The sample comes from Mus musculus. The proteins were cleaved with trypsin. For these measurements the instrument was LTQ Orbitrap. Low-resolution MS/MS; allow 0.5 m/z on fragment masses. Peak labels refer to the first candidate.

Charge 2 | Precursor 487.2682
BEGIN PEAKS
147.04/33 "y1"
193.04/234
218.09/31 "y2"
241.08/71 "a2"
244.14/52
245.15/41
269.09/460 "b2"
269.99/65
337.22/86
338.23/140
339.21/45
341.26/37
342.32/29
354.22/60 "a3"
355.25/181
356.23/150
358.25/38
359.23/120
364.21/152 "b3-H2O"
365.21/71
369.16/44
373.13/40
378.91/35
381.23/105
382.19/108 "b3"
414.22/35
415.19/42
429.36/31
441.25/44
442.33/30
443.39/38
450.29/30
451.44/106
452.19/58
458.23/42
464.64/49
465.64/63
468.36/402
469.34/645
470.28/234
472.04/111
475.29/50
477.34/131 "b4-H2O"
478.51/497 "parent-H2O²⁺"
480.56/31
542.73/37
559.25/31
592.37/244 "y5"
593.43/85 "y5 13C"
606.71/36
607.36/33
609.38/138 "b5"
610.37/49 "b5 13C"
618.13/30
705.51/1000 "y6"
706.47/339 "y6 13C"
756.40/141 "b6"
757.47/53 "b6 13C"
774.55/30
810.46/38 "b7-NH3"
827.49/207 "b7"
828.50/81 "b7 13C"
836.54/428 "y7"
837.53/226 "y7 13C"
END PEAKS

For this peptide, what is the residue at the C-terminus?
Lysine, K.

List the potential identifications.
HMILNFAK (secure)

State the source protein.
6-phosphofructo-2-kinase/fructose-2, 6-biphosphatase 3 splice variant 2 (Pfkfb3, A7UAK5), residues 135 to 142.

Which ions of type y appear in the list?
y1, y2, y5, y6 and y7.

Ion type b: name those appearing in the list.
b2, b3, b5, b6 and b7.

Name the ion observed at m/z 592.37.
The peak at m/z 592.37 is y5: the last 5 residues (LNFAK), charge 1+.